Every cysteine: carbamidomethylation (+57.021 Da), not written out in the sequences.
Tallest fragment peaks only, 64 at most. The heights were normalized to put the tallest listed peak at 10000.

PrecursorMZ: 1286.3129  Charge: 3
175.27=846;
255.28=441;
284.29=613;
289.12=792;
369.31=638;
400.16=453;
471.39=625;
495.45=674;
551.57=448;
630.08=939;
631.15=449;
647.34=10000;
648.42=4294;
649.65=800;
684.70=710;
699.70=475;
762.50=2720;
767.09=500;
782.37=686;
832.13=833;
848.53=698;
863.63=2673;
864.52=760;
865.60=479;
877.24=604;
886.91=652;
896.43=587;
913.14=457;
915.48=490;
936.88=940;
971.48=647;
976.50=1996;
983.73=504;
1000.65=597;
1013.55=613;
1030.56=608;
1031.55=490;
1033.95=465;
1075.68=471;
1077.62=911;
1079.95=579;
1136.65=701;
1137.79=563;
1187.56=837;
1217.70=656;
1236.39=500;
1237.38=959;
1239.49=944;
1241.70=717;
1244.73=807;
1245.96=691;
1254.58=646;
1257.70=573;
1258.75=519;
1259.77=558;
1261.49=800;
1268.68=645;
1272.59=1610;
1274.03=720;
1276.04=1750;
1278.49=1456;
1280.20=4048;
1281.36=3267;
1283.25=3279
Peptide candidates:
  ATISGTN[Deamidated]GDNVLNGTLQDDVILGLLGNDVITDPGGFNR: unlikely, 25%
  ATISGTNGDNVLN[Deamidated]GTLQDDVILGLLGNDVITDPGGFNR: unlikely, 20%
  ATISGTNGDNVLNGTLQDDVILGLLGN[Deamidated]DVITDPGGFNR: unlikely, 5%
  ATISGTNGDN[Deamidated]VLNGTLQDDVILGLLGNDVITDPGGFNR: unlikely, 5%
Precursor neutral mass: 3855.917 Da
Explained peaks (best match):
175.27: y1
289.12: y2
630.08: b13 2+
647.34: y6
648.42: y6 M+1
762.50: y7
863.63: y8
864.52: y8 M+1
915.48: b10-NH3
976.50: y9
1013.55: b11-H2O
1075.68: y10
1241.70: b13-NH3
1280.20: prec-H2O 3+

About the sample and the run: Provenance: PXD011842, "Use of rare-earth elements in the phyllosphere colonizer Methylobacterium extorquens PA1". In terms of species, the sample is from Methylorubrum extorquens PA1. Sample conditions: strain: PA1; material: bacterial cells; setting: in planta (Arabidopsis thaliana phyllosphere). Digestion was done with trypsin. Instrument: Orbitrap Fusion (fragmentation by HCD). MS2 resolution: low (0.5 m/z tolerance).